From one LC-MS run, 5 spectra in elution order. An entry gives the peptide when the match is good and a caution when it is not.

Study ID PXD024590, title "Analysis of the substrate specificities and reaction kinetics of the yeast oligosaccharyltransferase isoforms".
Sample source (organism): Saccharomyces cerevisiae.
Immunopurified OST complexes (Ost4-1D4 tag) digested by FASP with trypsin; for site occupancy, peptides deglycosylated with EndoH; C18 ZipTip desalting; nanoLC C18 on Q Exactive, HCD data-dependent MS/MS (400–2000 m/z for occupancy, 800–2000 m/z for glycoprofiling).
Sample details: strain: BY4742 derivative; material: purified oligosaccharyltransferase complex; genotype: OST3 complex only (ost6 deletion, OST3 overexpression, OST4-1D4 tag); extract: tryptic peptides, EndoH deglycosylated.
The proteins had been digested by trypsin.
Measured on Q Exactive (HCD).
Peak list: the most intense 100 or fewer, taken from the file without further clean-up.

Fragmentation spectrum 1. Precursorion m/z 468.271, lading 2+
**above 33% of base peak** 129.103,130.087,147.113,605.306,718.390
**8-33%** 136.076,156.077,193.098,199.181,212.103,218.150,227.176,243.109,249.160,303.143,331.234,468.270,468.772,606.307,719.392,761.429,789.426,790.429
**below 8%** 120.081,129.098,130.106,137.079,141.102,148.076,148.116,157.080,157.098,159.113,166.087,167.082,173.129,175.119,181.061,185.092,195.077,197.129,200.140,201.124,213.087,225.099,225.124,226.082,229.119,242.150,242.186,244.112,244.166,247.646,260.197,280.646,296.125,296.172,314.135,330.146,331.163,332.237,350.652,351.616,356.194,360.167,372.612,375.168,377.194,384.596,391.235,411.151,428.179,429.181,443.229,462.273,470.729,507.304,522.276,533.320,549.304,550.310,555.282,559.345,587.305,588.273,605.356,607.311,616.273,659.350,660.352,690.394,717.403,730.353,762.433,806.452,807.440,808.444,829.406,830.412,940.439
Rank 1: [Carbamidomethyl]-YRIDLAK
Probability correct: 70%
Marked peaks:
  147.113 y1
  218.150 y2
  331.234 y3
  559.345 y5
  377.194 b2
  605.306 b4
  718.390 b5
  789.426 b6
  129.103 y1-H2O
  130.087 y1-NH3
  200.140 y2-H2O
  201.124 y2-NH3
  360.167 b2-NH3
  588.273 b4-NH3
  193.098 a1
  690.394 a5
  761.429 a6
  468.270 parent++
  229.119 int ID
  136.076 imm Y
  130.106 y1-H2O isotope
  137.079 imm Y isotope
  148.116 y1 isotope
  332.237 y3 isotope
  468.772 parent++ isotope
  606.307 b4 isotope
  607.311 b4 2nd isotope
  719.392 b5 isotope
  762.433 a6 isotope
  790.429 b6 isotope

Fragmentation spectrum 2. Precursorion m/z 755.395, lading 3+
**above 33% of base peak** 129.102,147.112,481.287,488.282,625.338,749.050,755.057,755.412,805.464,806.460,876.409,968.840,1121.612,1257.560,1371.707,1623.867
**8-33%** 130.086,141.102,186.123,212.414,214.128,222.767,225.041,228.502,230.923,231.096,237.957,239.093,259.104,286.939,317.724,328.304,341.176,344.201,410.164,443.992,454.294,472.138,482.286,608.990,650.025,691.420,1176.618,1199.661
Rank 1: GRVPAPLNLSDSNTNTHGGNIK selected as M+2
Probability correct: 90%
Explained intensity: 38%
Protein match: Down-regulator of invasive growth 1 (DIG1, Q03063)
Protein positions: 99-120
Taxon: Saccharomyces cerevisiae
Marked peaks:
  147.112 y1
  488.282 y5
  625.338 y6
  1257.560 y12
  214.128 b2
  481.287 b5
  691.420 b7
  805.464 b8
  129.102 y1-H2O
  130.086 y1-NH3
  749.050 parent-NH3+++
  482.286 b5 isotope
  806.460 b8 isotope

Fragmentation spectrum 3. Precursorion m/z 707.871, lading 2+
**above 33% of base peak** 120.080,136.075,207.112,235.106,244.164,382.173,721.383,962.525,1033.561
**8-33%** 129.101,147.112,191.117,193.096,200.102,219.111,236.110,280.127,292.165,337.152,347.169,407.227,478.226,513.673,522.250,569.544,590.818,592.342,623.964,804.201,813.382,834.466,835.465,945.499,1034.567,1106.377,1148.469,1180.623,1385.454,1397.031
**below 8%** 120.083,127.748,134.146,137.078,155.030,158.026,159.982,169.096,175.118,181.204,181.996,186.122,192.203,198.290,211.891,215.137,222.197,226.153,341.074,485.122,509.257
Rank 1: AYFAQIEK[Carbamidomethyl]YPK
Probability correct: 75%
Marked peaks:
  147.112 y1
  244.164 y2
  407.227 y3
  592.342 y4
  721.383 y5
  834.466 y6
  962.525 y7
  1033.561 y8
  1180.623 y9
  590.818 y9++
  235.106 b2
  382.173 b3
  129.101 y1-H2O
  226.153 y2-H2O
  945.499 y7-NH3
  207.112 a2
  191.117 int FA-CO
  200.102 int AQ
  219.111 int FA
  347.169 int FAQ
  478.226 int EK[Carbamidomethyl]Y
  120.080 imm F
  136.075 imm Y
  137.078 imm Y isotope
  236.110 b2 isotope
  835.465 y6 isotope
  1034.567 y8 isotope

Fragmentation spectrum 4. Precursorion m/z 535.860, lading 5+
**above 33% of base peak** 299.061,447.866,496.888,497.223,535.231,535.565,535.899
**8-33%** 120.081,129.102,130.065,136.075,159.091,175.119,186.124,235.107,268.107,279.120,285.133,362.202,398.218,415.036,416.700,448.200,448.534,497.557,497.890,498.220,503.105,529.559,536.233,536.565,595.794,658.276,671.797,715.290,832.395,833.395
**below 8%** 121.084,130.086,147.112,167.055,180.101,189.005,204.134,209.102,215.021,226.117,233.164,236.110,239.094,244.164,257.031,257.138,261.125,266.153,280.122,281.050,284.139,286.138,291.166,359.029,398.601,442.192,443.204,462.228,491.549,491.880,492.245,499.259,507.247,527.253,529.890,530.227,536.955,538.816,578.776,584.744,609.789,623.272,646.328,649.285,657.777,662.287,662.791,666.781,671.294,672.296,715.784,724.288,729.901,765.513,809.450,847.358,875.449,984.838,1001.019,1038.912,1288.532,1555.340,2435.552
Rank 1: FHLDSDDKLFPWQNVGEFHASGK selected as M+1
Probability correct: 90%
Explained intensity: 18%
Protein match: Tricalbin-3 (TCB3, Q03640)
Protein positions: 162-184
Taxon: Saccharomyces cerevisiae
Marked peaks:
  147.112 y1
  204.134 y2
  291.166 y3
  362.202 y4
  499.259 y5
  646.328 y6
  832.395 y8
  416.700 y8++
  285.133 b2
  398.218 b3
  609.789 b10++
  129.102 y1-H2O
  130.086 y1-NH3
  186.124 y2-H2O
  578.776 y11-NH3++
  527.253 b9-H2O++
  257.138 a2
  286.138 int VGE
  443.204 int FHAS
  120.081 imm F
  159.091 imm W
  121.084 imm F isotope
  833.395 y8 isotope

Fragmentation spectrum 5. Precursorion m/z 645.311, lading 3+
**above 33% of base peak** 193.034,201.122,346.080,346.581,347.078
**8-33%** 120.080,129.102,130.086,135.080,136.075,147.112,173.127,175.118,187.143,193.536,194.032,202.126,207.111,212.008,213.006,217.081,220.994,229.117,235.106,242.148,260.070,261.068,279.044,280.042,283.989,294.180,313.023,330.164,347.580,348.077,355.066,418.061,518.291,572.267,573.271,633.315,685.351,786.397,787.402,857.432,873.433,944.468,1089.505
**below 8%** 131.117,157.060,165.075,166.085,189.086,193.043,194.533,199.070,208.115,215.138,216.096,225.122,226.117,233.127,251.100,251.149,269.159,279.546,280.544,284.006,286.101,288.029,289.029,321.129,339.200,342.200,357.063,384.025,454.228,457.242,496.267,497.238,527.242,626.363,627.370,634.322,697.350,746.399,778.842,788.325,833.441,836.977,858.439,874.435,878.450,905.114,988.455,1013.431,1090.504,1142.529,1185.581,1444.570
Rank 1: DIIQSSETDSATIDYFK selected as M+1
Probability correct: 99%
Explained intensity: 28%
Protein match: Guanine-nucleotide exchange factor YEL1 (YEL1, P34225)
Protein positions: 450-466
Taxon: Saccharomyces cerevisiae
Marked peaks:
  147.112 y1
  294.180 y2
  457.242 y3
  572.267 y4
  685.351 y5
  786.397 y6
  857.432 y7
  944.468 y8
  229.117 b2
  342.200 b3
  129.102 y1-H2O
  130.086 y1-NH3
  1142.529 y10-H2O
  201.122 a2
  330.164 int TID
  120.080 imm F
  136.075 imm Y
  202.126 a2 isotope
  573.271 y4 isotope
  787.402 y6 isotope
  858.439 y7 isotope